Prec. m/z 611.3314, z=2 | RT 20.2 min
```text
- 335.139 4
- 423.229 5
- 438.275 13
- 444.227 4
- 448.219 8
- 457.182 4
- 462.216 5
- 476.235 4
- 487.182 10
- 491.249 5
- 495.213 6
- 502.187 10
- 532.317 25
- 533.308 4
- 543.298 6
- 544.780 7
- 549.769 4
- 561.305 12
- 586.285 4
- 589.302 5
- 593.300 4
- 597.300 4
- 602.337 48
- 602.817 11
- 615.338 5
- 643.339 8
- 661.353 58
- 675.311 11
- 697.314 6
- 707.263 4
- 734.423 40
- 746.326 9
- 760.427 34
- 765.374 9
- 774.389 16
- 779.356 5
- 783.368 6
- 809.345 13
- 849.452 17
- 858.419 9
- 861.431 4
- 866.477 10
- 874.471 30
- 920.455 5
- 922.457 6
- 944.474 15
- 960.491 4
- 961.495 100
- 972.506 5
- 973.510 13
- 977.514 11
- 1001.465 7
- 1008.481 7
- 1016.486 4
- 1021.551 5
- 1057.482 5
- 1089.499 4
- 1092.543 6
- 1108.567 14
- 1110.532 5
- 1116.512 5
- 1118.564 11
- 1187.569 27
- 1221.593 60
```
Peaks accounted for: 532.317 (y5); 661.353 (y6); 760.427 (y7); 874.471 (y8); 961.495 (y9); 1108.567 (y10); 561.305 (b5); 643.339 (y6-18); 944.474 (y9-17); 444.227 (b4-18); 543.298 (b5-18); 533.308 (a5); 602.817 (precursor-17(2+)); 448.219 (int FSNV)
Suggested sequence: LFSNVEANVTK
Estimated confidence: 99%
Alternative assignments: nothing close
Modifications: none
Bonds covered: 6 of 10
Precursor neutral mass: 1220.648 Da
Stretches of unproven order: A7-K11
Probable co-eluting peptide: NEQDPTLTFR, charge 2, m/z 610.80; its peaks: 487.182 (b4); 734.423 (y6); 849.452 (y7); 977.514 (y8)

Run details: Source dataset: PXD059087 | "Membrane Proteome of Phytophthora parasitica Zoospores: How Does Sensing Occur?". The sample under study is from Phytophthora nicotianae. Sample details: material: zoospore flagella membrane fraction; time: zoospore stage; medium: V8 liquid medium, then 2% water agar for 7 days, zoospores released in water; extract: membrane-enriched (Mem-PER), SDS-PAGE gel band in-gel tryptic digest. The protease here was trypsin. For these measurements the instrument was timsTOF Pro.